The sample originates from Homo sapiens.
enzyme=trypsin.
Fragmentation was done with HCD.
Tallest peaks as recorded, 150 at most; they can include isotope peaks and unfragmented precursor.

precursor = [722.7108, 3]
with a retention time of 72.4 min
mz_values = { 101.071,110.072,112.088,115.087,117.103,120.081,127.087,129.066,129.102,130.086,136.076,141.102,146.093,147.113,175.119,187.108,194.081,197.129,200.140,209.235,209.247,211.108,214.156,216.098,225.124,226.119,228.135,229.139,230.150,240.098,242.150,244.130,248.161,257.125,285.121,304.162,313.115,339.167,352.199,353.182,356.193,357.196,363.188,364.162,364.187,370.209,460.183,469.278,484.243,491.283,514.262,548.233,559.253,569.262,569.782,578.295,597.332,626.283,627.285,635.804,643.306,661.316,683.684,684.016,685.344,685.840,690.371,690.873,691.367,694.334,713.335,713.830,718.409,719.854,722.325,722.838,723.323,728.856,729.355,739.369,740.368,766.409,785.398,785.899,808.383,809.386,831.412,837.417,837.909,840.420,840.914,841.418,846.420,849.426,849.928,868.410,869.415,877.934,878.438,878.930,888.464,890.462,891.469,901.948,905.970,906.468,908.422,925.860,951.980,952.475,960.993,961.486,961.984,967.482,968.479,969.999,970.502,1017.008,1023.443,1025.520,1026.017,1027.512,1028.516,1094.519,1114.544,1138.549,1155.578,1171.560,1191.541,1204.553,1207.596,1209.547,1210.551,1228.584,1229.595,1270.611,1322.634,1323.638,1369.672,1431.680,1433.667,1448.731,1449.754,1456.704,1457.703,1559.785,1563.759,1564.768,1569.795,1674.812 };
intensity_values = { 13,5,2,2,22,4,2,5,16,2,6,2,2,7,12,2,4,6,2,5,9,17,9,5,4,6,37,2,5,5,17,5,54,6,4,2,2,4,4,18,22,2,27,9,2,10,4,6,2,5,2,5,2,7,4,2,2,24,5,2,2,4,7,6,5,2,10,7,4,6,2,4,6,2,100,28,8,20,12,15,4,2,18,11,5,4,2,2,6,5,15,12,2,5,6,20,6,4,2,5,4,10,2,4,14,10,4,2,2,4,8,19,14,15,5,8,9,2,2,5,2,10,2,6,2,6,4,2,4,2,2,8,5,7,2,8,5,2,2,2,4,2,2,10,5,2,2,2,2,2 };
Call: VQQLQISVDQHGDNLKN[+0.9840]TK
Reliability: 99%
Could also be: none close
Modifications: deamidation on N17
Chemical formula: C91H152N28O33
Mass error: +1.3 ppm
Intensity explained: 50%
Bonds covered: 15 of 18
Protein: Keratin, type II cytoskeletal 4 (KRT4, P19013)
Location: 334-352
Taxon: Homo sapiens
Order not fixed by the main ion series: V1-Q2, G12-D13, N14-L15
Ions assigned: Q immonium 101.071, H immonium 110.072, y1-H2O 129.102, y1-NH3 130.086, y1 147.113, internal-SV 187.108, a2 200.140, b2-NH3 211.108, internal-QL-CO 214.156, b2 228.135, b2 isotope 229.139, y2-H2O 230.150, internal-QL 242.150, internal-KN[+0.9840] 244.130, y2 248.161, internal-QQ 257.125, b3-NH3 339.167, b3 356.193, b3 isotope 357.196, y3 363.188, y3 isotope 364.187, internal-QQL 370.209, b4 469.278, y4 491.283, y9++ 514.262, y10-NH3++ 569.782, y10++ 578.295, b5 597.332, y11++ 635.804, y12++ 685.344, y12++ isotope 685.840, y6 718.409, y13-H2O++ 719.854, y13++ 728.856, y13++ isotope 729.355, y14++ 785.398, y14++ isotope 785.899, y15-H2O++ 840.420, y15-NH3++ 840.914, y15-NH3++ isotope 841.418, y15++ 849.426, y15++ isotope 849.928, y8 890.462, y8 isotope 891.469, y16++ 905.970, y16++ isotope 906.468, y17-H2O++ 960.993, y17-NH3++ 961.486, y17-NH3++ isotope 961.984, y17++ 969.999, y17++ isotope 970.502, y18-NH3++ 1025.520, y18-NH3++ isotope 1026.017, y9 1027.512, y9 isotope 1028.516, y10-NH3 1138.549, y10 1155.578, y11 1270.611, y12 1369.672, b13-NH3 1431.680, y13 1456.704, y13 isotope 1457.703, y14 1569.795